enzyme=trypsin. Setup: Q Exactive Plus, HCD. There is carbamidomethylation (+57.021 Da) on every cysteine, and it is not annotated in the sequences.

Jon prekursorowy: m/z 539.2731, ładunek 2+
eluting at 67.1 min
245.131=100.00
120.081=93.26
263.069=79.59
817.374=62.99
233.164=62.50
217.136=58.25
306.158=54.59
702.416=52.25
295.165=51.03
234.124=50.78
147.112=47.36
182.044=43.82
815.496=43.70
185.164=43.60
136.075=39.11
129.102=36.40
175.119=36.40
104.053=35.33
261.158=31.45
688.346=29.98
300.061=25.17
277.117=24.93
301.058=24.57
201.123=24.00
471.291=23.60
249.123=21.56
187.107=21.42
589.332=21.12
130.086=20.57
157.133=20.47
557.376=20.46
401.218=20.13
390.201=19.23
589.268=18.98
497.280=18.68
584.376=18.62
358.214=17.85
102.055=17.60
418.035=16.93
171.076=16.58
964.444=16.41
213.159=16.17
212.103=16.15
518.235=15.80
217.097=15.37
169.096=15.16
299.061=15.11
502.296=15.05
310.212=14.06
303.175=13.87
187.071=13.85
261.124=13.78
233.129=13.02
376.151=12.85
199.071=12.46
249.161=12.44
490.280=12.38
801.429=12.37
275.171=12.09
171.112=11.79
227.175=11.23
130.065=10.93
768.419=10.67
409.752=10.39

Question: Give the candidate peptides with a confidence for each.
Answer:
- IFEVAPDMR 0.99

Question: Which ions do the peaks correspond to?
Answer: 120.08 = imm F | 817.37 = y7+ | 233.16 = a2+ | 306.16 = y2+ | 175.12 = y1+ | 104.05 = imm M | 261.16 = b2+ | 688.35 = y6+ | 390.20 = b3+ | 589.27 = y5+ | 102.06 = imm E | 964.44 = y8+ | 518.24 = y4+